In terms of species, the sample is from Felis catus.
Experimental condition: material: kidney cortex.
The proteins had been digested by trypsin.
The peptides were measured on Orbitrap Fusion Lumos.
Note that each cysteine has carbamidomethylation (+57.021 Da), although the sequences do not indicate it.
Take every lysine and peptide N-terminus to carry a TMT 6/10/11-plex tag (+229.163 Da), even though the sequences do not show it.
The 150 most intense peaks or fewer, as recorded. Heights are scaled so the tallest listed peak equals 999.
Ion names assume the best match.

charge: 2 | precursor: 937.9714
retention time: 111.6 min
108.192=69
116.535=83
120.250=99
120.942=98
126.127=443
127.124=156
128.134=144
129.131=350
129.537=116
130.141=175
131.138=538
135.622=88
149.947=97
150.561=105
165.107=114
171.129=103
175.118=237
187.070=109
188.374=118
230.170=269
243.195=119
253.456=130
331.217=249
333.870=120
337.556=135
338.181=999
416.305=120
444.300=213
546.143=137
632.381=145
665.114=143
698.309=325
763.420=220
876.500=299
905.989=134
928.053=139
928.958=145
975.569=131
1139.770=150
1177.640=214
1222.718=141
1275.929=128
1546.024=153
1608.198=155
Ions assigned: 126.13 = tag reporter; 127.12 = tag reporter; 128.13 = tag reporter; 129.13 = tag reporter; 130.14 = tag reporter; 131.14 = tag reporter; 175.12 = y1; 230.17 = cleaved tag; 331.22 = b1; 338.18 = y2; 416.31 = a2; 444.30 = b2; 632.38 = b4; 698.31 = y6; 763.42 = b5; 876.50 = b6; 928.96 = parent-18(2+); 975.57 = b7; 1177.64 = b9
Peptide candidates:
  TLSTMIVSDTSGDYR	firm
Mods: only the fixed ones | Error: -0.6 ppm | Backbone bonds with an ion: 9 of 14 | Protein: Annexin (PPP3CB, A0ABI7ZKJ9) | Protein positions: 498-512 | Protein's organism: Felis catus | Neutral mass: 1873.928 Da